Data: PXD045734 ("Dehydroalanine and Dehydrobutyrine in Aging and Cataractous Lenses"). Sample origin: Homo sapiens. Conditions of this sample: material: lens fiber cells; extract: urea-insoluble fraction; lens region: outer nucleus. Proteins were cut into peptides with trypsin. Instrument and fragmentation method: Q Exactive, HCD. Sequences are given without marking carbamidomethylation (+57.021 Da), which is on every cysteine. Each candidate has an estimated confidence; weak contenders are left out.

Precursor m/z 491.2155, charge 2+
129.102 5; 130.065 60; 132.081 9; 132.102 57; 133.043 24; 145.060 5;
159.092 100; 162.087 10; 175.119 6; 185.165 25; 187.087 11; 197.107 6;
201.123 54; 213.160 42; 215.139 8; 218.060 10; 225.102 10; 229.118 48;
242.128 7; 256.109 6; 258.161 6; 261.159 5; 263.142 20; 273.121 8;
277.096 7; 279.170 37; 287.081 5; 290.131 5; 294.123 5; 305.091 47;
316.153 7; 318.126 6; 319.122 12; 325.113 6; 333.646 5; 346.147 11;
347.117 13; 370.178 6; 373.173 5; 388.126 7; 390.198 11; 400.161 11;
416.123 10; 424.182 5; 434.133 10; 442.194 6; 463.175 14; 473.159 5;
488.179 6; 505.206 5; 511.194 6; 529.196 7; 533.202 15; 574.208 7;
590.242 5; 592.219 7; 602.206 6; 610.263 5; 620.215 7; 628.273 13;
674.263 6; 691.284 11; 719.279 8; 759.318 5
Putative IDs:
- VESGCWML [0.50]
- VESGCWMI [0.50]
Observed mass: 980.416 Da
Peak labels under the best match: 132.10 -> y1, 133.04 -> Imm-C(cam), 159.09 -> Imm-W, 201.12 -> a2, 229.12 -> b2, 263.14 -> y2, 287.08 -> int(SGC-18), 305.09 -> int(SGC), 316.15 -> b3, 373.17 -> b4, 434.13 -> int(ESGC), 505.21 -> a5, 533.20 -> b5, 691.28 -> a6, 719.28 -> b6